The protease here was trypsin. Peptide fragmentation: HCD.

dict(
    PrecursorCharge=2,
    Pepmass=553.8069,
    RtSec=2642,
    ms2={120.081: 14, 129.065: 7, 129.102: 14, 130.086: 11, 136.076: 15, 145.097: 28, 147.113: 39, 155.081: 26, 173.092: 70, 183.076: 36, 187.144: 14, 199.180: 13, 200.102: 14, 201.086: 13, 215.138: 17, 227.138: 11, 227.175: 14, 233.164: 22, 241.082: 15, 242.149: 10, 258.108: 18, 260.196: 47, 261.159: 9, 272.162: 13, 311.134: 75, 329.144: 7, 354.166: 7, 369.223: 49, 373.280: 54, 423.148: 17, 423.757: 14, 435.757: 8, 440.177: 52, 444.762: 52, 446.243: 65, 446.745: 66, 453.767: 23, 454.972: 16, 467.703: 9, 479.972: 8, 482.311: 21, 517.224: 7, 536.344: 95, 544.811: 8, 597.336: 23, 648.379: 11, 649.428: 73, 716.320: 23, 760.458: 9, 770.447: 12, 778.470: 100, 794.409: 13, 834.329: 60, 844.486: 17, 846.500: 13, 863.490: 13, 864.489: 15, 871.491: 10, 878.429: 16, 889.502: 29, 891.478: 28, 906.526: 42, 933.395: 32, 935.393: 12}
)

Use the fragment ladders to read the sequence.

Precursor record: m/z 553.8069 | charge 2+ | neutral mass 1105.599 Da.

y fragments, read from the C-terminus, starting with one water and one proton (19.018):
y1 147.113: +128.095 = K
y2 260.196: +113.083 = L/I
y3 373.280: +113.084 = L/I
y4 536.344: +163.064 = Y
y5 649.428: +113.084 = L/I
y6 778.470: +129.042 = E
y7 906.526: +128.056 = Q
From the end of the y ladder to the whole peptide (MH+): 200.08 = maybe A + E; order not shown

b series | from N-terminus | start H+ (1.007):
b2 201.086: +200.079 = maybe A + E; order not shown
b3 329.144: +128.058 = Q

Together the steps give [200.079 Da]QELYLLK, with each open stretch written as its mass. Leu and Ile weigh the same, so both are written L.

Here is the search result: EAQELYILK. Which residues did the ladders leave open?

200.079: EA, 200.080 by calculation
The peptide's calculated mass is 1105.602 Da.

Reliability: 0.99
Explained peaks:
129.102: y1-H2O
130.086: y1-NH3
136.076: imm. Y
147.113: y1
173.092: a2
183.076: b2-H2O
199.180: int IL-CO
200.102: int AQ
201.086: b2
227.175: int IL
258.108: int QE
260.196: y2
311.134: b3-H2O
329.144: b3
373.280: y3
440.177: b4-H2O
444.762: y7-H2O^2
453.767: y7^2
536.344: y4
649.428: y5
716.320: b6-H2O
760.458: y6-H2O
778.470: y6
889.502: y7-NH3
906.526: y7